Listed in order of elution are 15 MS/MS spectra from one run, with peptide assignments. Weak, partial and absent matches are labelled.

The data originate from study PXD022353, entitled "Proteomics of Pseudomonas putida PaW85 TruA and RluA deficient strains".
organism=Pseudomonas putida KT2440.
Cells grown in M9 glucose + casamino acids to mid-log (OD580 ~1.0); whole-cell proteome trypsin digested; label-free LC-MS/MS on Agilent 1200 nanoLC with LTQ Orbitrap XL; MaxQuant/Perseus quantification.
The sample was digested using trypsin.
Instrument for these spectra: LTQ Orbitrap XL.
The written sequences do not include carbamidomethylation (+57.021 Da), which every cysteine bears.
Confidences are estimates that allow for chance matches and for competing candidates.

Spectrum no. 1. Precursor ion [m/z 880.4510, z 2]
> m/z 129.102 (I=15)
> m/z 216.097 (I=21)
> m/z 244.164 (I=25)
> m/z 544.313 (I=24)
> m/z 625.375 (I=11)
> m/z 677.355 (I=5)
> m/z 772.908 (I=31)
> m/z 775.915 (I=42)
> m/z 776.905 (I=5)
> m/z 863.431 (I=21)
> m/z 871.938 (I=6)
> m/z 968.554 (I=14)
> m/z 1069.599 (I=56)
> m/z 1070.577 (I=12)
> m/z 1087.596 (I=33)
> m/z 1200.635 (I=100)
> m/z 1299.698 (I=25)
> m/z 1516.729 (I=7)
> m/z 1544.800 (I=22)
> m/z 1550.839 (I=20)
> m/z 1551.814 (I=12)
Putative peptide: SQGSTVMTTLERPQPK
Conf.: 90%
Explained intensity: 66%
Backbone bonds with an ion: 7 of 15
Taxon: Pseudomonas putida
Measured neutral mass: 1758.887 Da
Identified fragments: y2 244.164, y5 625.375, y8 968.554, y9 1069.599, y10 1200.635, y11 1299.698, y14 1544.800, y14(2+) 772.908, b2 216.097, b14 1516.729, y1-H2O 129.102, p-NH3(2+) 871.938

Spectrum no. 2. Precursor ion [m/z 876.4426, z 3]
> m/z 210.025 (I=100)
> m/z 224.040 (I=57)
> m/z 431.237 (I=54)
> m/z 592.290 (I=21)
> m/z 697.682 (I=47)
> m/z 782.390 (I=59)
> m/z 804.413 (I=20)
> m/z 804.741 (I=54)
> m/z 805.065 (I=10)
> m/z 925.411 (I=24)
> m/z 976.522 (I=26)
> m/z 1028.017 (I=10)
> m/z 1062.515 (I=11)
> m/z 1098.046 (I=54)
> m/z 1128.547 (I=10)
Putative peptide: VDRAEPAQSGLARPDNAFLADQQR picked at isotope +2
Conf.: 60%
Measured neutral mass: 2626.306 Da (M+2 peak)
Identified fragments: y3 431.237, y9 1062.515, y19(2+) 1028.017, b15(2+) 782.390, b21(2+) 1098.046

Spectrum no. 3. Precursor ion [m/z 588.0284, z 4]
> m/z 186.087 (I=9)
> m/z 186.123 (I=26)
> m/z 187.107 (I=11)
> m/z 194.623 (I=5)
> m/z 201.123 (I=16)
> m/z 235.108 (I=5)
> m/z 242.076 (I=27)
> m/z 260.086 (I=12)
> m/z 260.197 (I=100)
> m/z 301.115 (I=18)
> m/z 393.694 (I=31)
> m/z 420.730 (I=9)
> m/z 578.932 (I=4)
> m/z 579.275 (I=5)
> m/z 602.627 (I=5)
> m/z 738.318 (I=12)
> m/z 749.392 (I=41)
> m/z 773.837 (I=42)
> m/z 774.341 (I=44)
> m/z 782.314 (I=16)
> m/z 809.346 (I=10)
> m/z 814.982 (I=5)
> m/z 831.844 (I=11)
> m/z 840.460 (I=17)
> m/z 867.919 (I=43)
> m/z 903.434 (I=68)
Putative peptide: GSDANVAGTSN[+0.9840]GKEWERDVDIK
Conf.: 50%
Measured neutral mass: 2348.084 Da
Identified fragments: y2 260.197, y15(2+) 867.919, y16(2+) 903.434, y16(3+) 602.627, b3 260.086, b15(2+) 738.318, b3-H2O 242.076, internal-AN 186.087, internal-GK 186.123, internal-DAN 301.115

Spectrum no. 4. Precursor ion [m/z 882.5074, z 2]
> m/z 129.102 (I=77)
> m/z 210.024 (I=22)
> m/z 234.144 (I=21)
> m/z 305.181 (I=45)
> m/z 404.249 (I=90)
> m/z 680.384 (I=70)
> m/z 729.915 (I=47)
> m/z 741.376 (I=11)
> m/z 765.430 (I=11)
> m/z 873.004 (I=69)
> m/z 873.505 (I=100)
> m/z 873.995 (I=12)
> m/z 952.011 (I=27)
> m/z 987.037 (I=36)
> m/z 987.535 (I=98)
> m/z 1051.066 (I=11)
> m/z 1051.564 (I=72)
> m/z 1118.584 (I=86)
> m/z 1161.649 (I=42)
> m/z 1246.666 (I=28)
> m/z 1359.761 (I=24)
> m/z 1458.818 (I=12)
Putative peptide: ITTRFEEAGLKIVASK picked at isotope +1
Conf.: 90%
Explained intensity: 67%
Backbone bonds with an ion: 5 of 15
Taxon: Pseudomonas putida
Measured neutral mass: 1763.000 Da (M+1 peak)
Identified fragments: y2 234.144, y3 305.181, y4 404.249, b10 1118.584, b11 1246.666, b12 1359.761, b12(2+) 680.384, b13 1458.818, b13(2+) 729.915, b14(2+) 765.430, y1-H2O 129.102, p-H2O(2+) 873.004, p-NH3(2+) 873.505

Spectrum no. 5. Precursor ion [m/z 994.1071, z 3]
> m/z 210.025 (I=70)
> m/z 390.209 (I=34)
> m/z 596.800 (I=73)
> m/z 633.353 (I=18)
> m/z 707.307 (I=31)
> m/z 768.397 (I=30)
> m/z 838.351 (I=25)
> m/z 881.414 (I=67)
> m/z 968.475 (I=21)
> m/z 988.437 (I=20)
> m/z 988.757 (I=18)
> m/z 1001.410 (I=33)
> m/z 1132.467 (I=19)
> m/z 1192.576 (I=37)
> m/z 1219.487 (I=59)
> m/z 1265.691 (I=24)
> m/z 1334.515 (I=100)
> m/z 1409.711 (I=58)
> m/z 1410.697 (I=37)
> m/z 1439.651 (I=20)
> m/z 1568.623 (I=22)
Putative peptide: VIDREGKEVEQESFN[+0.9840]SMYMMADSGAR
Conf.: 90%
Explained intensity: 50%
Backbone bonds with an ion: 8 of 25
Taxon: Pseudomonas putida
Measured neutral mass: 2979.299 Da
Identified fragments: y4 390.209, y7 707.307, y8 838.351, y9 1001.410, y10 1132.467, y11 1219.487, y12 1334.515, y14 1568.623, b15(2+) 881.414, p-NH3(3+) 988.437

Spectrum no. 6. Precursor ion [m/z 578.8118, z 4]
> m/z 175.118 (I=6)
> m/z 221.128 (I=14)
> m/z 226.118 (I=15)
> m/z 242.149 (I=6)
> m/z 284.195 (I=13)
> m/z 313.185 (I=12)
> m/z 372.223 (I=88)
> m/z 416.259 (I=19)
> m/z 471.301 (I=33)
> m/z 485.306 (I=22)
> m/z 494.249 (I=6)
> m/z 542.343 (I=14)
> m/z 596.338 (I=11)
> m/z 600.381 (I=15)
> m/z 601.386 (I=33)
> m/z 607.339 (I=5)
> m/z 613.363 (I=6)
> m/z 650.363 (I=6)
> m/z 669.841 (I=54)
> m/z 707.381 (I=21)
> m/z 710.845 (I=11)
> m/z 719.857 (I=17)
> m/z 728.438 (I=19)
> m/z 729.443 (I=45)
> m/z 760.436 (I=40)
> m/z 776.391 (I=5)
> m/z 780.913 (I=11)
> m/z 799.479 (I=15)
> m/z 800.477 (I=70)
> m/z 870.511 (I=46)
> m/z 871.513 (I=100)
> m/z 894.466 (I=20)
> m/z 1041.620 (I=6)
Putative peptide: ARHELGMVKEGETLFQLPQK picked at isotope +1
Conf.: 90%
Explained intensity: 29%
Backbone bonds with an ion: 8 of 19
Taxon: Pseudomonas putida
Measured neutral mass: 2311.218 Da (M+1 peak)
Identified fragments: y3 372.223, y4 485.306, y5 613.363, y6 760.436, b4 494.249, b5 607.339, b8 894.466, b13(2+) 719.857, b14(2+) 776.391, y5-NH3 596.338, b13-H2O(2+) 710.845

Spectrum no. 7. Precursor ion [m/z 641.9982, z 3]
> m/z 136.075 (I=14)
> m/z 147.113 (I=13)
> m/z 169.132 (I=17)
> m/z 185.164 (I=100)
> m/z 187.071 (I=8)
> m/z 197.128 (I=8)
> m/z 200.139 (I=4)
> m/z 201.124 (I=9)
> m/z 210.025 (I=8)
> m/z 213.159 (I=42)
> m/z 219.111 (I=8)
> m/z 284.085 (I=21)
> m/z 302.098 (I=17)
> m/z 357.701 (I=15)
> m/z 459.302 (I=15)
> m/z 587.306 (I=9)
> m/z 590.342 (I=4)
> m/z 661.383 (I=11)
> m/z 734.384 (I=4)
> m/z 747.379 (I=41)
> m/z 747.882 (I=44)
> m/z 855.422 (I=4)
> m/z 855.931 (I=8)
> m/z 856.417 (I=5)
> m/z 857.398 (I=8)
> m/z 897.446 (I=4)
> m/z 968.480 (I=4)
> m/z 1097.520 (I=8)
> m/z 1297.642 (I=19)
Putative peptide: VLTDPVSLEAYGKDWTK picked at isotope +2
Conf.: 90%
Explained intensity: 72%
Backbone bonds with an ion: 8 of 16
Taxon: Pseudomonas putida
Measured neutral mass: 1922.973 Da (M+2 peak)
Identified fragments: y1 147.113, y6 734.384, y7 897.446, y8 968.480, y9 1097.520, y11 1297.642, y13(2+) 747.379, y15(2+) 855.422, b2 213.159, a2 185.164, internal-PV-CO 169.132, internal-PV 197.128, internal-SL 201.124, imm Y 136.075, y13(2+) M+1 747.882, y15(2+) M+1 855.931

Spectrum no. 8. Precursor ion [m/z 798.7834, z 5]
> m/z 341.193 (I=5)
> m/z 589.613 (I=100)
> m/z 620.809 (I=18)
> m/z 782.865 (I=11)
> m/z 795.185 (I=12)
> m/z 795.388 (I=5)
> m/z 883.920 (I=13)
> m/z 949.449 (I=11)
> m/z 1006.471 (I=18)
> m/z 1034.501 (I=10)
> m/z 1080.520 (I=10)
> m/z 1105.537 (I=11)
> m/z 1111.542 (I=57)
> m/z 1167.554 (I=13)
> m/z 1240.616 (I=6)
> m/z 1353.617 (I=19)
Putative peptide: RGVRPDMVTDQTSAHDPLNGYLPAGWTWEQYRDR picked at isotope +2
Conf.: 60%
Measured neutral mass: 3988.881 Da (M+2 peak)
Identified fragments: y12(2+) 782.865, y15(2+) 949.449, y16(2+) 1006.471, y18(2+) 1111.542, b6(2+) 341.193, b16(2+) 883.920, b16(3+) 589.613, b7-NH3 795.388

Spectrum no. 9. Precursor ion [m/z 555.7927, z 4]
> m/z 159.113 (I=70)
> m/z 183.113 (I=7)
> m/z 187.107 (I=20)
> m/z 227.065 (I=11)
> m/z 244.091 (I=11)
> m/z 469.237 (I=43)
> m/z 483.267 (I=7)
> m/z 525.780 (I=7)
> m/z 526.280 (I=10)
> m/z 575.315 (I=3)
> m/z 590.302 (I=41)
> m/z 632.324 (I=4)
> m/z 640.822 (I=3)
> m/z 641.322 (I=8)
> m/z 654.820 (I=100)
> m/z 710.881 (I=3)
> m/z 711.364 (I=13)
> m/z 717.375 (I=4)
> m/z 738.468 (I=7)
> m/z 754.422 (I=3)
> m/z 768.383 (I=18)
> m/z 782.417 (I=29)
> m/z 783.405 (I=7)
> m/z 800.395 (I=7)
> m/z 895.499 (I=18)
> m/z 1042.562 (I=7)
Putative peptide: SVVGVGTGSTANFFIDALAQHK picked at isotope +1
Conf.: 90%
Explained intensity: 33%
Backbone bonds with an ion: 5 of 21
Taxon: Pseudomonas putida
Measured neutral mass: 2219.142 Da (M+1 peak)
Identified fragments: y4 483.267, y7 782.417, y8 895.499, y9 1042.562, b2 187.107, a2 159.113

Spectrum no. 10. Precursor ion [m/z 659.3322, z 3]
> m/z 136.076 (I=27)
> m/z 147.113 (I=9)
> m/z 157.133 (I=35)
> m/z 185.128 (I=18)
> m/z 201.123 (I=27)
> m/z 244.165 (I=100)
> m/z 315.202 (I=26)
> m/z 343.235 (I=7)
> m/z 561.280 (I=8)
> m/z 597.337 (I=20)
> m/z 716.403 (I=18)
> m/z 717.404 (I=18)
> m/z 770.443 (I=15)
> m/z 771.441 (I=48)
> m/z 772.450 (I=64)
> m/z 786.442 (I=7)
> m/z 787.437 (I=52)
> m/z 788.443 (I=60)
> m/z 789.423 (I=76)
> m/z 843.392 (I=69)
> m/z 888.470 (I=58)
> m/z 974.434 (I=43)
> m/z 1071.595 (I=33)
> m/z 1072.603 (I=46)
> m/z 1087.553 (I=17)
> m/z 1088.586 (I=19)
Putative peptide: DRAQSVADMLVDLGIDEK picked at isotope +1
Conf.: 90%
Explained intensity: 20%
Backbone bonds with an ion: 5 of 17
Taxon: Pseudomonas putida
Measured neutral mass: 1974.975 Da (M+1 peak)
Identified fragments: y1 147.113, y5 561.280, y8 888.470, b8 843.392, b9 974.434

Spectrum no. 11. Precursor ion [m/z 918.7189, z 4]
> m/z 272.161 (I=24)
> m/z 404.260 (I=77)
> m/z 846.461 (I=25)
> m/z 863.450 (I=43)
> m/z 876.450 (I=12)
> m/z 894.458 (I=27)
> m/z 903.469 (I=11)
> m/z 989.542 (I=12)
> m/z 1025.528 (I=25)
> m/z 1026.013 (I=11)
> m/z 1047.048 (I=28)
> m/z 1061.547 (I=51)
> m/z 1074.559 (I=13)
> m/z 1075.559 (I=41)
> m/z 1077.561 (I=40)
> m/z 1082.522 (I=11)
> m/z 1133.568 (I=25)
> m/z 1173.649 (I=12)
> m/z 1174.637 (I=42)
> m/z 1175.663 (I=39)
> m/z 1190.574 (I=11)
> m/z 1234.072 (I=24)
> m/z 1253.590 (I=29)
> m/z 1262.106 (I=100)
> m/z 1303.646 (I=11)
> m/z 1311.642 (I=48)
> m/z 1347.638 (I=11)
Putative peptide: TLGYDTLVIAVGSNTNDFGTLGAAQHCLFLDTRK picked at isotope +3
Conf.: 60%
Measured neutral mass: 3670.846 Da (M+3 peak)
Identified fragments: y3 404.260, y16(2+) 894.458, y18(2+) 1025.528, y19(2+) 1082.522, y23(2+) 1262.106, y24(2+) 1311.642, b3 272.161, b8 863.450, y23-NH3(2+) 1253.590

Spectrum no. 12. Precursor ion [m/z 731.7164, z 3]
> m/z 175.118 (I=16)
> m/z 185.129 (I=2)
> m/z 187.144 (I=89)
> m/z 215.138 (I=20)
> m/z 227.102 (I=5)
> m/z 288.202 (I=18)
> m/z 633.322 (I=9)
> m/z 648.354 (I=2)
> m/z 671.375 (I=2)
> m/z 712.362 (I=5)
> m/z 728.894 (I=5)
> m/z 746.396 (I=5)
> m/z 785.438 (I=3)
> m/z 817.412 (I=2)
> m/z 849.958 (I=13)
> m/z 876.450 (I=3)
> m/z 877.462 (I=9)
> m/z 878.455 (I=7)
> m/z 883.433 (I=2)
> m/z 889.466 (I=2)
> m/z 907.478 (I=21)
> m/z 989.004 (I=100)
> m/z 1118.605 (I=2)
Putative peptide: TIYDELDLLREAANASQLR picked at isotope +2
Conf.: 90%
Explained intensity: 83%
Backbone bonds with an ion: 8 of 18
Taxon: Pseudomonas putida
Measured neutral mass: 2192.127 Da (M+2 peak)
Identified fragments: y1 175.118, y2 288.202, y12(2+) 671.375, y13(2+) 728.894, y14(2+) 785.438, y15(2+) 849.958, y16(2+) 907.478, y17(2+) 989.004, b2 215.138, a2 187.144

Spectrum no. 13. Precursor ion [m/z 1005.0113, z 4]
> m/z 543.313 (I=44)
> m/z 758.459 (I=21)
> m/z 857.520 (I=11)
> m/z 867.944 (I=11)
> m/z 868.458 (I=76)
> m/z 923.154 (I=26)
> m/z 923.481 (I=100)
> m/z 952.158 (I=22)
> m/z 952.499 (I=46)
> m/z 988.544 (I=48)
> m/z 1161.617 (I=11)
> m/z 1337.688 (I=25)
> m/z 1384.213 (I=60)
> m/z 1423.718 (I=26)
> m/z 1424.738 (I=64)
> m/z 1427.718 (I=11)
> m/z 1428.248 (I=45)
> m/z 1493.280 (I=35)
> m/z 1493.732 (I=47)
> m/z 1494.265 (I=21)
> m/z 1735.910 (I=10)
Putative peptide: WESSLGSAVIMSPEGYLLTNNHVTSGADQIVVALKDGR picked at isotope +2
Conf.: 55%
Measured neutral mass: 4016.016 Da (M+2 peak)
Identified fragments: y7 758.459, y8 857.520, y26(2+) 1384.213, y26(3+) 923.154, y27(2+) 1427.718, y27(3+) 952.158, y28(2+) 1493.280, y26(3+) M+1 923.481, y27(3+) M+1 952.499

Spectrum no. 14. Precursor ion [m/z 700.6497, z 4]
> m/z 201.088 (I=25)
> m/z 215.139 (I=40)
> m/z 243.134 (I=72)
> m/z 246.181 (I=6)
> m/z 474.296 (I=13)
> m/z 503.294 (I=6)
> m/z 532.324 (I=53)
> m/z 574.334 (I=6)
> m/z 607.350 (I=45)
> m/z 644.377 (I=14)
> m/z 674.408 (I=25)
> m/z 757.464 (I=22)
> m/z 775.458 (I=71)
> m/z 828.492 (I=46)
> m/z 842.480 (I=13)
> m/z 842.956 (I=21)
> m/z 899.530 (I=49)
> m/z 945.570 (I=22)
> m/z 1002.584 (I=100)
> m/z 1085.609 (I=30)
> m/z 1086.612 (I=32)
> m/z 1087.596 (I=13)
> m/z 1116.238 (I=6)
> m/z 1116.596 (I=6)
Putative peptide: LELFDKVNQLGIGAQGLGGLTTVLDVK picked at isotope +1
Conf.: 85%
Explained intensity: 50%
Backbone bonds with an ion: 9 of 26
Taxon: Pseudomonas putida
Measured neutral mass: 2798.570 Da (M+1 peak)
Identified fragments: y2 246.181, y4 474.296, y6 674.408, y7 775.458, y9 945.570, y10 1002.584, b2 243.134, b4 503.294, b9 1087.596, a2 215.139

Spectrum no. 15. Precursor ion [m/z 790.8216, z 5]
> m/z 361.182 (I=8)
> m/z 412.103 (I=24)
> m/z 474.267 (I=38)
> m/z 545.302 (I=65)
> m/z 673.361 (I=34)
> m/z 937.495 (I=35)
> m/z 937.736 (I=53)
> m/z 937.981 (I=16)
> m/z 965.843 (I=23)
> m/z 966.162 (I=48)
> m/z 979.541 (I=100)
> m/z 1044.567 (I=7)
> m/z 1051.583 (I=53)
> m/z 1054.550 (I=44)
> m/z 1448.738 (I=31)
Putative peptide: SLEAVLDGFKGERFEAPGLSIDLSHIDPPALQALADR picked at isotope +2
Conf.: 20%
Lower-ranked matches: SLEAVLDGFKGERFEAPGISIDLSHIDPPALQALADR picked at isotope +2 (20%); SLEAVLDGFKGERFEAPGISIDISHIDPPALQALADR picked at isotope +2 (20%)
Measured neutral mass: 3949.072 Da (M+2 peak)
Identified fragments, taking the likeliest candidate: y3 361.182, y4 474.267, y5 545.302, y6 673.361, y10 1051.583